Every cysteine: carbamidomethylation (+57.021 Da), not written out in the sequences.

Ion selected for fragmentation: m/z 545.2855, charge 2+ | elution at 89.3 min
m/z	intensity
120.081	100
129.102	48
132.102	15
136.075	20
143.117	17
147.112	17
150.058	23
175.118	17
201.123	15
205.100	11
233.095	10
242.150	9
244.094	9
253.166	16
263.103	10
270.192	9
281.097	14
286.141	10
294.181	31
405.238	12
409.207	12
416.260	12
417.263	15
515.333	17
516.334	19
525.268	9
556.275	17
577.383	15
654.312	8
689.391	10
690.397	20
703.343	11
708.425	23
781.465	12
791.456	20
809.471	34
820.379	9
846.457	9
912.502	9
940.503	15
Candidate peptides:
* LRPPIMTMM (confidence 0.99)
Mods: none
Chemical formula: C47H84N12O11S3
Bonds covered: 5 of 8
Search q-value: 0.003
Neutral mass: 1088.556 Da
Peptide ends: one end was not made by the enzyme
Annotated peaks:
150.058,y1
281.097,y2
820.379,y7
270.192,b2
577.383,b5
708.425,b6
809.471,b7
405.238,b7^2
940.503,b8
253.166,b2-NH3
791.456,b7-H2O

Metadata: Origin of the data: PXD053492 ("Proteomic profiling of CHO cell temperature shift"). Origin (species): Cricetulus griseus. Sample conditions: strain: CHO-K1 (monoclonal antibody producing); material: cells; medium: SFM-II; treatment: 37 °C (no shift). Digest: trypsin. MS/MS on Orbitrap Eclipse, fragmentation by HCD.